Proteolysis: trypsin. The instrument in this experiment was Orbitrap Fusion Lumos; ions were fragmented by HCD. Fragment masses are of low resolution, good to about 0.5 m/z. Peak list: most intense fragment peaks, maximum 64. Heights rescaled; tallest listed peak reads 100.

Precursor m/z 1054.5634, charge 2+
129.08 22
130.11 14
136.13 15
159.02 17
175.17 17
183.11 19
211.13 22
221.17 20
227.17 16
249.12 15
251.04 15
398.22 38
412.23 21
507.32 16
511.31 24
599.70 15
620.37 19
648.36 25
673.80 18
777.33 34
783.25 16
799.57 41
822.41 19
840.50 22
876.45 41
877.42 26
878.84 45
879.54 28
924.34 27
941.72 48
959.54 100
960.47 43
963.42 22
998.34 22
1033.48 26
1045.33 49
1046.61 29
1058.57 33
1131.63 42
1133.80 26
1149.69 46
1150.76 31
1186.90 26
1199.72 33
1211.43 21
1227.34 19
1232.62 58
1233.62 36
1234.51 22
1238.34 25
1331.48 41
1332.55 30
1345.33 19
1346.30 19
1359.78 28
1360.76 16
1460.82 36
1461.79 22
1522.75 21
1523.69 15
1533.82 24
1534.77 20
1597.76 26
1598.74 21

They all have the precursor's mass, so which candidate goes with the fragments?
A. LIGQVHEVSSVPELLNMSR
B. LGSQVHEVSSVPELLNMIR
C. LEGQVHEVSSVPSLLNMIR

Candidate A: LIGQVHEVSSVPELLNMSR. The b and y ions that match come to 21 for A, 2 for B and 3 for C.

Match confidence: 99%
Assignments:
ion	m/z
y1+	175.17
b2+	227.17
b4+	412.23
y4+	507.32
b5+	511.31
y5+ or a6+	620.37
b6+	648.36
b7+	777.33
y14++	799.57
b8+	876.45
b8+ iso1	877.42
y17++	941.72
y8+	959.54
y8+ iso1	960.47
b9+	963.42
y18++	998.34
b10-NH3+	1033.48
precursor-H2O++	1045.33
y9+	1058.57
b11-H2O+	1131.63
b11+	1149.69
b11+ iso1	1150.76
y11+	1232.62
y11+ iso1	1233.62
y12+	1331.48
y12+ iso1	1332.55
y13+	1460.82
y13+ iso1	1461.79
y14+	1597.76
y14+ iso1	1598.74